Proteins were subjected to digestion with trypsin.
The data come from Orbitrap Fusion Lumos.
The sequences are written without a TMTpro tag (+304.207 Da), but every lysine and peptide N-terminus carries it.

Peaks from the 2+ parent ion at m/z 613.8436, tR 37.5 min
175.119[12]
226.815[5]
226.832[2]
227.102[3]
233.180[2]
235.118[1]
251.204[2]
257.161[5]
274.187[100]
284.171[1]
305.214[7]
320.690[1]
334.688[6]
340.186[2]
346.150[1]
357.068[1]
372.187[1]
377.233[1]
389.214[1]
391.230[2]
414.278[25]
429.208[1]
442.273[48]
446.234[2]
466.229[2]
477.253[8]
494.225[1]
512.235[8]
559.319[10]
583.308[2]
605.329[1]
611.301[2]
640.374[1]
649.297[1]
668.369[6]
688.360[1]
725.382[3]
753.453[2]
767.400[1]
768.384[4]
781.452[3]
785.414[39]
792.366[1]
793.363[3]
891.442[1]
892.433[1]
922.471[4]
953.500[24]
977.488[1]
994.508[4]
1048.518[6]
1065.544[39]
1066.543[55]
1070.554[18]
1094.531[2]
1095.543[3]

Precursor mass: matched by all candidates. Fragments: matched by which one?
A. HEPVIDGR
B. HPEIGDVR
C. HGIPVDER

Candidate B.

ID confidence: high
Fragment ions:
  274.187 y2
  442.273 b1
  785.414 y7
  414.278 a1
  953.500 b6
  175.119 y1
  559.319 y5
  477.253 b6 2+
  512.235 int PEIGD
  305.214 tag ion
  668.369 b3
  257.161 y2-NH3
  768.384 y7-NH3
  227.102 int PE
  781.452 b4
  340.186 int PEI
  611.301 int PEIGDV
  391.230 b4 2+
  446.234 y4
  753.453 a4
  389.214 y3
  688.360 y6
  429.208 y4-NH3
  372.187 y3-NH3
  640.374 a3
  767.400 y7-H2O
  605.329 precursor-NH3 2+